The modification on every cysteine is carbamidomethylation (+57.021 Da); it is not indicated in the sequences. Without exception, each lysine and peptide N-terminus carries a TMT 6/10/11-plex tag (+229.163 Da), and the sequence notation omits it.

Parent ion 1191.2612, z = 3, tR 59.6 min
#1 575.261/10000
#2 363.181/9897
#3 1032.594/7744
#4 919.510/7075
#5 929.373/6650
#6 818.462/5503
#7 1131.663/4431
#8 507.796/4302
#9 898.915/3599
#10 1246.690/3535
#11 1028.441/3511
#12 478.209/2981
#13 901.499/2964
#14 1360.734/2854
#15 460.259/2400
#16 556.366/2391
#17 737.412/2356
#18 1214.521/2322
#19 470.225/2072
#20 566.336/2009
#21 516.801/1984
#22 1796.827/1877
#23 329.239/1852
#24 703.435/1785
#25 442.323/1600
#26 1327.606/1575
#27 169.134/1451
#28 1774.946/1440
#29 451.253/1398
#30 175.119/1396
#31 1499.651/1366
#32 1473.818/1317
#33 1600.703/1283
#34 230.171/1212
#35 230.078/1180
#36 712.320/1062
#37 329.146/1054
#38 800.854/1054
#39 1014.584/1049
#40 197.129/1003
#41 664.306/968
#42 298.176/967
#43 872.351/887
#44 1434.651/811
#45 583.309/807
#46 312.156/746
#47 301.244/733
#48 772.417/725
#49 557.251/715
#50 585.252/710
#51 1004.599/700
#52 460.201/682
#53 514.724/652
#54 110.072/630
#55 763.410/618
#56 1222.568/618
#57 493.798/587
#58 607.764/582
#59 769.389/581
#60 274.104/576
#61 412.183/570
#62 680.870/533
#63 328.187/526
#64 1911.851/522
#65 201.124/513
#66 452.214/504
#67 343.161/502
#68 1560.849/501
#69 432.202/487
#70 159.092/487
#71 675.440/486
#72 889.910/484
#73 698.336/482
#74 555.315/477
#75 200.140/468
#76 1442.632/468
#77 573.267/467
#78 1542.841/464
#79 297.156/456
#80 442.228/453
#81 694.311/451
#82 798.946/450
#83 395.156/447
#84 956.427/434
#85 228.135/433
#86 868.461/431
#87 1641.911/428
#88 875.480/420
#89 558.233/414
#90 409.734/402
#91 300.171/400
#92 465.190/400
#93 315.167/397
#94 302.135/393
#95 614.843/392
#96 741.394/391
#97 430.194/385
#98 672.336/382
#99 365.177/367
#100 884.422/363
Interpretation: VLNFDTLVDNISVDPVTGDLWVGCHPN[Deamidated]GMR picked at isotope +1 [90%]
Modified residues: deamidation on N27
Elemental formula: C154[13C]4H245N40[15N]O49S2
Monoisotopic mass: 3569.7486 Da
Backbone bonds with an ion: 27 of 29
Protein's organism: Mus musculus
Interpreted peaks: 110.072 is imm H; 159.092 is imm W; 169.134 is int. PV-CO; 175.119 is y1; 197.129 is int. PV; 200.140 is int. LN-CO; 201.124 is int. IS; 228.135 is int. LN; 230.078 is int. DN; 230.171 is tag ion; 274.104 is int. TGD; 297.156 is int. NIS-H2O; 298.176 is int. PVT; 300.171 is int. LW; 301.244 is a1; 302.135 is int. SVD; 312.156 is int. VDP; 315.167 is int. NIS; 328.187 is int. LVD; 329.146 is int. VDN; 329.239 is b1; 343.161 is int. DNI; 363.181 is y3; 430.194 is int. DNIS; 442.228 is int. LVDN; 442.323 is b2; 460.201 is y4-H2O; 465.190 is y8(2+); 470.225 is int. PVTGD; 478.209 is y4; 514.724 is y9(2+); 556.366 is b3; 558.233 is y5-NH3; 575.261 is y5; 583.309 is int. PVTGDL; 607.764 is y10(2+); 664.306 is y11(2+); 675.440 is a4; 703.435 is b4; 712.320 is y6; 800.854 is y14(2+); 818.462 is b5; 872.351 is y7; 889.910 is y16-H2O(2+); 898.915 is y16(2+); 901.499 is b6-H2O; 919.510 is b6; 929.373 is y8; 956.427 is y17(2+); 1004.599 is a7; 1014.584 is b7-H2O; 1028.441 is y9; 1032.594 is b7; 1131.663 is b8; 1214.521 is y10; 1246.690 is b9; 1327.606 is y11; 1360.734 is b10; 1442.632 is y12; 1473.818 is b11; 1499.651 is y13; 1542.841 is b12-H2O; 1560.849 is b12; 1600.703 is y14; 1641.911 is b13-H2O; 1774.946 is b14; 1796.827 is y16; 1911.851 is y17

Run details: This sample is of Mus musculus origin. Plasma depleted of albumin, transferrin and IgG, TMT 10-plex labelled, peptides fractionated by HiRIEF (IPG 3-10), then LC-MS/MS on Q Exactive HF. The sample: strain: NOD; fraction: HiRIEF fraction 02. Peptides were produced with trypsin as the protease. Measured on Q Exactive HF (HCD).